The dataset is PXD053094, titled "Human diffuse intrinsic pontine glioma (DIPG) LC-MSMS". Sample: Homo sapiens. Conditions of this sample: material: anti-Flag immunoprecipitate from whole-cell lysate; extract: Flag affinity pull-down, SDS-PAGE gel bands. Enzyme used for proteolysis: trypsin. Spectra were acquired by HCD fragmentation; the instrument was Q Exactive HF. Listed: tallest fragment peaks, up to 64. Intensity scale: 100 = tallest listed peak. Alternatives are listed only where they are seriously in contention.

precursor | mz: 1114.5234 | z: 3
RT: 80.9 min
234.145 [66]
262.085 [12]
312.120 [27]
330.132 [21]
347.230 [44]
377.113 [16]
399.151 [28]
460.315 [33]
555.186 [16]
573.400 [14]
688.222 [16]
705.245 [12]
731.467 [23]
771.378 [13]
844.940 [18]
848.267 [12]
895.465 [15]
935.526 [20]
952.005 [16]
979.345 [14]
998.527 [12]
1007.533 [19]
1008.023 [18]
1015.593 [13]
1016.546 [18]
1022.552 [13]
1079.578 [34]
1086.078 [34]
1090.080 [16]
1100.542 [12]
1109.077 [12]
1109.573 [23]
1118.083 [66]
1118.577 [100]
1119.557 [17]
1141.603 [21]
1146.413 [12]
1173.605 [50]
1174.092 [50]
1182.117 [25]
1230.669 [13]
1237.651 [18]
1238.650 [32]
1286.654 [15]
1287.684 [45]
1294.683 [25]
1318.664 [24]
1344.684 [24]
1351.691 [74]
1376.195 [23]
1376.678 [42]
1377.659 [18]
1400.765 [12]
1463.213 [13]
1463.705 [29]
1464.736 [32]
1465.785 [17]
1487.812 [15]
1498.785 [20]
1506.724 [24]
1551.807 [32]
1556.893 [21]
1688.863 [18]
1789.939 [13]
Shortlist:
1) EAESC[+71.0371]DC[+57.0215]LQGFQLTHSLGGGTGSGM[+15.9949]GTLLISK | possible, 45%
2) EAESC[+71.0371]DC[+57.0215]LQGFQLTHSLGGGTGSGM[+15.9949]GTLLLSK | possible, 45%
Marked peaks for the first candidate:
- y23^2 13C, 1118.577
- y15, 1351.691
- y2, 234.145
- y23^2, 1118.083
- y24-NH3^2, 1173.605
- y3, 347.230
- y11, 1079.578
- y23-CH4SO^2, 1086.078
- y4, 460.315
- y25^2, 1238.650
- y17, 1551.807
- y28^2 13C, 1463.705
- b4-H2O, 399.151
- b3-H2O, 312.120
- y24^2, 1182.117
- y14, 1294.683
- y26^2, 1318.664
- y29^2, 1506.724
- y7, 731.467
- y23-NH3^2, 1109.573
- y27^2, 1376.195
- b3, 330.132
- y9, 935.526
- y21-NH3^2, 1007.533
- y18^2, 844.940
- y13, 1237.651
- y18, 1688.863
- b6-H2O, 688.222
- SC[+71.0371]D internal, 377.113
- y20^2, 952.005
- y19^2, 895.465
- y17-CH4SO, 1487.812
- y5, 573.400
- b8, 979.345
- y19, 1789.939
- y14-CH4SO, 1230.669
- y10, 1022.552
- y28^2, 1463.213
- y23-H2O^2, 1109.077
- b10-H2O, 1146.413
- SC[+71.0371] internal, 262.085
- b7-H2O, 848.267